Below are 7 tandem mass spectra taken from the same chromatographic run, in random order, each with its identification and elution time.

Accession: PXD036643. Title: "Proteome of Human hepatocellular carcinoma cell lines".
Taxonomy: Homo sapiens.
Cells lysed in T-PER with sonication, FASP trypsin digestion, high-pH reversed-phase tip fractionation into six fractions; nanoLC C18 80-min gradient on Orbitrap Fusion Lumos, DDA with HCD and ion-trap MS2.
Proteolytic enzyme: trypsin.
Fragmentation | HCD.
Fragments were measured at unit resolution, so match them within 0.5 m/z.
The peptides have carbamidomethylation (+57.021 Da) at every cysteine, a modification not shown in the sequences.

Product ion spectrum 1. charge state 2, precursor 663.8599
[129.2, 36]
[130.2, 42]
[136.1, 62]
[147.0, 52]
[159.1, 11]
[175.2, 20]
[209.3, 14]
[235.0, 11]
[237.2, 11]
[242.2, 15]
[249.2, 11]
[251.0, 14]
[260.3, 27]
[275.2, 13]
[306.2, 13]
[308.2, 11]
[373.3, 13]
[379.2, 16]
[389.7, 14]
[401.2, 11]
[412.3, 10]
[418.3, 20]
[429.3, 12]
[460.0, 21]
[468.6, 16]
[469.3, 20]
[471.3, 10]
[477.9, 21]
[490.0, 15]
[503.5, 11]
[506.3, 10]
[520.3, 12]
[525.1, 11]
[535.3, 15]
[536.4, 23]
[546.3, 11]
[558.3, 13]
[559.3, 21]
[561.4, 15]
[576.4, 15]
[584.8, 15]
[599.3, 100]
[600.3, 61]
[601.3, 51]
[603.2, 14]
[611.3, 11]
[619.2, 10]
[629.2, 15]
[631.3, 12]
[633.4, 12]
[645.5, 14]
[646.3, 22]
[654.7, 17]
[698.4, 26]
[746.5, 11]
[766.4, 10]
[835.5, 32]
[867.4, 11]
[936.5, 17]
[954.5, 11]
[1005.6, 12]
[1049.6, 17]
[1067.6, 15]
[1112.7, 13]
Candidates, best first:
- ASYGLHHTSLLK (99%)
Identified fragments: Y immonium (136.1) | y1 (147.0) | y1-H2O (129.2) | y7 (835.5) | y2 (260.3) | y6 (698.4) | y7++ (418.3) | b10-H2O (1049.6) | b9-H2O (936.5) | prec-H2O++ (654.7) | b4 (379.2) | y5 (561.4) | y2-H2O (242.2) | b10 (1067.6) | y3 (373.3) | y9 (1005.6) | b6-H2O (611.3) | y9++ (503.5) | b9 (954.5) | b8 (867.4) | b2 (159.1) | b7 (766.4)
Elution time: 27.4 minutes

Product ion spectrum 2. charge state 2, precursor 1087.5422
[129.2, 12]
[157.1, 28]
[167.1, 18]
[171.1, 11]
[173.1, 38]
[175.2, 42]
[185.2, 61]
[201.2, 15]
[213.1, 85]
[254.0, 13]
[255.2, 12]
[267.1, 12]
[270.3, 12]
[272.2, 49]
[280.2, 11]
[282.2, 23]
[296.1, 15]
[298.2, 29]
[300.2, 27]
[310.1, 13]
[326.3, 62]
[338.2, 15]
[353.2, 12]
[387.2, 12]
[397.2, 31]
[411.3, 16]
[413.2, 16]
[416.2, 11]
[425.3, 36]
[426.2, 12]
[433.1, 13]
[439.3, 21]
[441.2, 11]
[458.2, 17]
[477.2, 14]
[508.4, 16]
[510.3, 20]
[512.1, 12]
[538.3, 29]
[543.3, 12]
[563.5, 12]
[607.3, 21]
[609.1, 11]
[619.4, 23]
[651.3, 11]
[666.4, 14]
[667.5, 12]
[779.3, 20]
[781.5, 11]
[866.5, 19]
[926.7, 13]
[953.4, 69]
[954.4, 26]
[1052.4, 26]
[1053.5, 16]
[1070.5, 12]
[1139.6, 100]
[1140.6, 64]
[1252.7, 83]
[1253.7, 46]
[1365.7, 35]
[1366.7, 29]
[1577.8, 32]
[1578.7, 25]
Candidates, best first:
- SLPSPDPDILSVSSCPALYR (99%)
Identified fragments: y10 (1139.6) | y11 (1252.7) | y8 (953.4) | y10 isotope (1140.6) | y11 isotope (1253.7) | y1 (175.2) | a2 (173.1) | y12 (1365.7) | y14 (1577.8) | y12 isotope (1366.7) | b3 (298.2) | y1-H2O (157.1) | y8 isotope (954.4) | y9 (1052.4) | y14 isotope (1578.7) | y5 (619.4) | y6 (779.3) | y7 (866.5) | y9 isotope (1053.5) | b2 (201.2) | y2 (338.2) | a7 (666.4) | a3 (270.3) | b3-H2O (280.2)
Elution time: 68.8 minutes

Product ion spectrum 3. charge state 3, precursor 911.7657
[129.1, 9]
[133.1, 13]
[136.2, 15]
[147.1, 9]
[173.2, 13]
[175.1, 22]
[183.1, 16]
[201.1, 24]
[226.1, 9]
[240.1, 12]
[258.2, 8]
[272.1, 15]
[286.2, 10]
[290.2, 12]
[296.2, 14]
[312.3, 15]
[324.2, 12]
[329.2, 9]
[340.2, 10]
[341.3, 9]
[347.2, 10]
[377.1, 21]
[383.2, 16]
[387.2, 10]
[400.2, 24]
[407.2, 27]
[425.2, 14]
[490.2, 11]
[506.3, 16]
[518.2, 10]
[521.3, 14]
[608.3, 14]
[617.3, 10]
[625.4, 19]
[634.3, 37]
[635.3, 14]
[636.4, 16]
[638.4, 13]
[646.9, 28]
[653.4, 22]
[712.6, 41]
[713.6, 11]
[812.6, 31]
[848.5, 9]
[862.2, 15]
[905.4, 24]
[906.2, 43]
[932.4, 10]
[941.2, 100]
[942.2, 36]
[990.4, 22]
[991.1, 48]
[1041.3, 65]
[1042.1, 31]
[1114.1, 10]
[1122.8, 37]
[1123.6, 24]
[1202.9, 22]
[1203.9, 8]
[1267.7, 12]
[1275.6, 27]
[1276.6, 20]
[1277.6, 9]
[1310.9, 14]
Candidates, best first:
- LSECYTVASVAEMPQNYRPHPQR (99%)
Identified fragments: y16++ (941.2) | y18++ (1041.3) | y11++ (712.6) | y19++ (1122.8) | y5 (634.3) | y13++ (812.6) | b12-H2O++ or y10++ (646.9) | y3 (400.2) | y15++ (905.4) | b2 (201.1) | y20++ (1202.9) | y17++ (990.4) | y1 (175.1) | b5 (653.4) | y3-NH3 (383.2) | b2-H2O (183.1) | Y immonium (136.2) | y14++ (862.2) | y22++ (1310.9) | a2 (173.2) | b4 (490.2) | y5-NH3 (617.3)
Elution time: 49.3 minutes

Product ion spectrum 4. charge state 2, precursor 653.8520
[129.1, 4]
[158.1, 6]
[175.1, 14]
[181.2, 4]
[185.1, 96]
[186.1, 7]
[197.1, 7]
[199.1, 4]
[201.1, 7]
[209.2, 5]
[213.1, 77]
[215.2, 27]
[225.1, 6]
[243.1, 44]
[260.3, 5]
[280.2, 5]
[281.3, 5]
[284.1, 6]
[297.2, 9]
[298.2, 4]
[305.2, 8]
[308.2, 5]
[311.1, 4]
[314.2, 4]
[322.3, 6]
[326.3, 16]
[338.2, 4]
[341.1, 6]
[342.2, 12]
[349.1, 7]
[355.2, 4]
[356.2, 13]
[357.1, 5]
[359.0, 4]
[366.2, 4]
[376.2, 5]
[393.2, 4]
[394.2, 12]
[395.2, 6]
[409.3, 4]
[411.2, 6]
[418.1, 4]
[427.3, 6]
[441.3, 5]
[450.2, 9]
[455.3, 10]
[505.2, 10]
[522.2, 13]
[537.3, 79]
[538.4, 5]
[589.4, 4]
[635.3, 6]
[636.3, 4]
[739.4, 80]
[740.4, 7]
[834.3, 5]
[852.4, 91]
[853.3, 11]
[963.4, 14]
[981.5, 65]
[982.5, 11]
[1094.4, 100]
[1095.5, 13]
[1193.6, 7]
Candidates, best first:
- LVLELSDSGAFR (99%)
Identified fragments: y10 (1094.4) | a2 (185.1) | y8 (852.4) | y7 (739.4) | y5 (537.3) | b2 (213.1) | y9 (981.5) | b3 (326.3) | y1 (175.1) | y9-H2O (963.4) | y10 isotope (1095.5) | y8 isotope (853.3) | y9 isotope (982.5) | b4 (455.3) | y4 (450.2) | y2-NH3 (305.2) | y7 isotope (740.4) | y11 (1193.6) | y2 (322.3) | y1-NH3 (158.1) | a4 (427.3) | y6-NH3 (635.3) | y8-H2O (834.3) | y5 isotope (538.4) | y3-NH3 (376.2) | b3-H2O (308.2) | y3 (393.2)
Elution time: 61.4 minutes

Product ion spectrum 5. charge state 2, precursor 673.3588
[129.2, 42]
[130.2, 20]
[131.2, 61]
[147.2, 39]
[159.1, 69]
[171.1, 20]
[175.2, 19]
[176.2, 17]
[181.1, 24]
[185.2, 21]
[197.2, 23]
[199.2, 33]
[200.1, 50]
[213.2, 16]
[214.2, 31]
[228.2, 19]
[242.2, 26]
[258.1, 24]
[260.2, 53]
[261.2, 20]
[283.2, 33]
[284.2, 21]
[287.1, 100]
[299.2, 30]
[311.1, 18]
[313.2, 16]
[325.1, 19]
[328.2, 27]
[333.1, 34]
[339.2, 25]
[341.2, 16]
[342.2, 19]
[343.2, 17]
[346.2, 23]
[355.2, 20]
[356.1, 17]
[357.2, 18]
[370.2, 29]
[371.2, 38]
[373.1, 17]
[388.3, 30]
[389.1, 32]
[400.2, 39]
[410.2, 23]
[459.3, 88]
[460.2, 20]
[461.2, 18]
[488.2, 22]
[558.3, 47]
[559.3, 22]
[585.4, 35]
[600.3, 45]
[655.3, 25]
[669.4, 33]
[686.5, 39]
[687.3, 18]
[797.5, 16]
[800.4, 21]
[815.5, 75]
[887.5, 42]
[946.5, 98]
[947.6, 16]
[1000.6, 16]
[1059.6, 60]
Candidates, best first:
- SAQLMEQVAQLK (99%)
Identified fragments: b3 (287.1) | y8 (946.5) | y4 (459.3) | y7 (815.5) | b2 (159.1) | a2 (131.2) | y9 (1059.6) | y2 (260.2) | y5 (558.3) | y1-H2O (129.2) | b8 (887.5) | y1 (147.2) | b4 (400.2) | y6 (686.5) | y3 (388.3) | y3-H2O (370.2) | y2-H2O (242.2) | y5 isotope (559.3) | y4 isotope (460.2) | y6 isotope (687.3) | y7-H2O (797.5) | y8 isotope (947.6)
Elution time: 52.2 minutes

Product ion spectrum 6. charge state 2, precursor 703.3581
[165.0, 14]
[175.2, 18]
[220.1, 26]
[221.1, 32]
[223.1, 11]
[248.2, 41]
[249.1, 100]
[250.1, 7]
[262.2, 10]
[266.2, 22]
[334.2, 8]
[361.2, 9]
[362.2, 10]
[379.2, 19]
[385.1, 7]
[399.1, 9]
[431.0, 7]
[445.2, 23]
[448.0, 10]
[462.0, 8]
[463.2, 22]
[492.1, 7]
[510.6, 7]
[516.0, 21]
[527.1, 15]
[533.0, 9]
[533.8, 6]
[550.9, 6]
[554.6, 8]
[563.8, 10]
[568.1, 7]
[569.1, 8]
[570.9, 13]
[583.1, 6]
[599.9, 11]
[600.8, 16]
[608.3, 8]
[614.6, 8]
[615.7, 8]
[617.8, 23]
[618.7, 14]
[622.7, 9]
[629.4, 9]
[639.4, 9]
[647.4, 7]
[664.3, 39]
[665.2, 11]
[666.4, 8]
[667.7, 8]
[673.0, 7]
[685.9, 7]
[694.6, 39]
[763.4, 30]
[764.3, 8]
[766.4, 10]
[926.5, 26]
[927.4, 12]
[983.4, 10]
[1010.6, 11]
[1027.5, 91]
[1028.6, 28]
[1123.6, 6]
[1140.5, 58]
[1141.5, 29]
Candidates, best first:
- QHITYVHQHSR (99%)
Identified fragments: b2-NH3 (249.1) | y8 (1027.5) | y9 (1140.5) | b2-H2O (248.2) | y5 (664.3) | prec-H2O++ (694.6) | y6 (763.4) | y9 isotope (1141.5) | y8 isotope (1028.6) | y7 (926.5) | b4-NH3 (463.2) | b2 (266.2) | b3 (379.2) | y1 (175.2) | y9++ (570.9) | y7 isotope (927.4) | y5 isotope (665.2) | b3-NH3 (362.2) | y2 (262.2) | b3-H2O (361.2) | y10++ (639.4) | y3 (399.1) | y6 isotope (764.3) | y5-NH3 (647.4) | y9-NH3 (1123.6)
Elution time: 10.3 minutes

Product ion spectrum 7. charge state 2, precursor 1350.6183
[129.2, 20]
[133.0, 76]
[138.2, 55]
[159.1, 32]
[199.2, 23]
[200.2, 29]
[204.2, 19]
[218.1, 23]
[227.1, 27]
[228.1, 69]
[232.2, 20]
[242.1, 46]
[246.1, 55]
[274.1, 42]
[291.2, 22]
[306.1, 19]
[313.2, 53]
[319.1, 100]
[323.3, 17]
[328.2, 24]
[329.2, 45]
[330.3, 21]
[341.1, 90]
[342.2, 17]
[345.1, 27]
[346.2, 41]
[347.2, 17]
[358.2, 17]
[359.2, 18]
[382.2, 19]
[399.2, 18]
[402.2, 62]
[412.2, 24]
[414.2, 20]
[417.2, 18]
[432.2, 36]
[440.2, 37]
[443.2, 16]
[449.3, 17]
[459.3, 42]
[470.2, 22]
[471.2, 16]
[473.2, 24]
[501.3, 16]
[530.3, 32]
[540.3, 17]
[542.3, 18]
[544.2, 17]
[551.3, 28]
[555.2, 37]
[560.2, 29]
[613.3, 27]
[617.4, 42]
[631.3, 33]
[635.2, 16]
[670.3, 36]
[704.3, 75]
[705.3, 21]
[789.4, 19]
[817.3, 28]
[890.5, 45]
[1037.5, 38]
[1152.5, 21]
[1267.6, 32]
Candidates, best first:
- SACLQAFSEPENVDDFWSSALQAK (99%)
Identified fragments: b3 (319.1) | y7 (704.3) | y8 (890.5) | y6 (617.4) | y4 (459.3) | y3 (346.2) | y9 (1037.5) | b4 (432.2) | b6 (631.3) | y5 (530.3) | y11 (1267.6) | b5 (560.2) | y2-H2O (200.2) | b6-H2O (613.3) | y3-H2O (328.2) | y2 (218.1) | a3 (291.2) | y7 isotope (705.3) | y10 (1152.5) | y1-H2O (129.2) | b4-H2O (414.2) | b5-H2O (542.3)
Elution time: 75.1 minutes